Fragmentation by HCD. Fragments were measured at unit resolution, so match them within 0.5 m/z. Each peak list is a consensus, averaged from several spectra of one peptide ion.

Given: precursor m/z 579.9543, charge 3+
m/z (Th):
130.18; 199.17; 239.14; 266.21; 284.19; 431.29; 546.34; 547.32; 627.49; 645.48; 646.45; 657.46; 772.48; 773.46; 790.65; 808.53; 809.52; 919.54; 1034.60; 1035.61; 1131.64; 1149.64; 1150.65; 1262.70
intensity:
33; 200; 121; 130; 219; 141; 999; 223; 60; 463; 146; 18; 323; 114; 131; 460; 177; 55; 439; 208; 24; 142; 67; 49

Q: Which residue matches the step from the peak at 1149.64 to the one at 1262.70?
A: Gap: 113.06 | Match: leucine or isoleucine (L/I) | Residue mass: 113.08

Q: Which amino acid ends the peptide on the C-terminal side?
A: It is lysine (K).

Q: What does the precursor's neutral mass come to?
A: 1736.841 Da = 3 × (m/z − 1.00728).

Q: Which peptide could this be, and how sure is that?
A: GTPGYLDPEYFLTHK
Estimated probability: 99%

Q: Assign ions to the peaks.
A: y2 at 284.19 | y5 at 645.48 | y6 at 808.53 | y8 at 1034.60 | y9 at 1149.64 | y10 at 1262.70 | y13 2+ at 790.65 | y1-NH3 at 130.18 | y2-H2O at 266.21 | y5-H2O at 627.49 | y7-H2O at 919.54 | y9-H2O at 1131.64 | y5 iso1 at 646.45 | y6 iso1 at 809.52 | y8 iso1 at 1035.61 | y9 iso1 at 1150.65